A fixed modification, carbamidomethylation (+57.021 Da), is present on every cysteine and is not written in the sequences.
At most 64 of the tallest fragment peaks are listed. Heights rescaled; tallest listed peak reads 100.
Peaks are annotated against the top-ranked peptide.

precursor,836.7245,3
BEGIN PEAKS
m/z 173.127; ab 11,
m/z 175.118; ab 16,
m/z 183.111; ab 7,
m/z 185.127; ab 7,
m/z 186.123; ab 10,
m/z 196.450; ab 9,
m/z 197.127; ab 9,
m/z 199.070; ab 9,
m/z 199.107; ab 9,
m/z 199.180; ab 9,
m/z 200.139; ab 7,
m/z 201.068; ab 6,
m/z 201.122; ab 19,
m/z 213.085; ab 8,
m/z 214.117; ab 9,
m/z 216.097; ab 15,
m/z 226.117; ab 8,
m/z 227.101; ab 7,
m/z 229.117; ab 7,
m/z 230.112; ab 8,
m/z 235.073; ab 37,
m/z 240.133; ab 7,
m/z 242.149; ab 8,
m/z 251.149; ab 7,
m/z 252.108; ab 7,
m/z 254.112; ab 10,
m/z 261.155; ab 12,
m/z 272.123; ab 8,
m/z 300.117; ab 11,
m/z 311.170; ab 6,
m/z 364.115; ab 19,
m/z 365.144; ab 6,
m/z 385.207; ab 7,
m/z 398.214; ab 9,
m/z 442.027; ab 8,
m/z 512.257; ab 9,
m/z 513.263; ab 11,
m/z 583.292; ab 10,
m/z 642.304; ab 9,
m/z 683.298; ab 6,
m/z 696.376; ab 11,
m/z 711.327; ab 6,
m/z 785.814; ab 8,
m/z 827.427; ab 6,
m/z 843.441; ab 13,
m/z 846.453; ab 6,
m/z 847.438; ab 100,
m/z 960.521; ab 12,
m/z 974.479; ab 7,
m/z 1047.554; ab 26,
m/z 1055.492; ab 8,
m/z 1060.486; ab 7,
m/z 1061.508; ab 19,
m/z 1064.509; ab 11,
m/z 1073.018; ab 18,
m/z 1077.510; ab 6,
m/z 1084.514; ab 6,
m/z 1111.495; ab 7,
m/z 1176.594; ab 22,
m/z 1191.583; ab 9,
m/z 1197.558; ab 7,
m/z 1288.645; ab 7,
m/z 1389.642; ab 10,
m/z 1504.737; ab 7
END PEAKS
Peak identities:
| m/z | ion |
|---|---|
| 261.155 | y2 |
| 398.214 | y3 |
| 512.257 | y4 |
| 583.292 | y5 |
| 696.376 | y6 |
| 843.441 | y7 |
| 974.479 | y8 |
| 1061.508 | y9 |
| 1288.645 | y11 |
| 1073.018 | y19 2+ |
| 235.073 | b2 |
| 364.115 | b3 |
| 1064.509 | y19-NH3 2+ |
| 300.117 | b3-CH4SO |
| 254.112 | int(PSS-H2O) |
| 272.123 | int(PSS) |
| 385.207 | int(PSSI) |
| 513.263 | int(PSSIQ) |
| 642.304 | int(PSSIQE) |
Interpretation: M[Oxidation]SEPSSIQESQNLSMFLANHNK
Est. probability: 0.99
Next best: nothing close
Mods: oxidation on M1
Theoretical neutral mass: 2507.1421 Da
Mass error: +3.8 ppm
Bond coverage: 11 of 21
Species: Sparus aurata
Order not shown by the fragments: M1-S2, P4-Q11, N12-L13, N21-K22

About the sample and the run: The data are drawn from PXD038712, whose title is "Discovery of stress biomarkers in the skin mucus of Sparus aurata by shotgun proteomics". Organism: Sparus aurata. Recorded for this sample: material: skin mucus; treatment: hypoxia. Enzymatic digestion was performed using trypsin. Instrument: Q Exactive.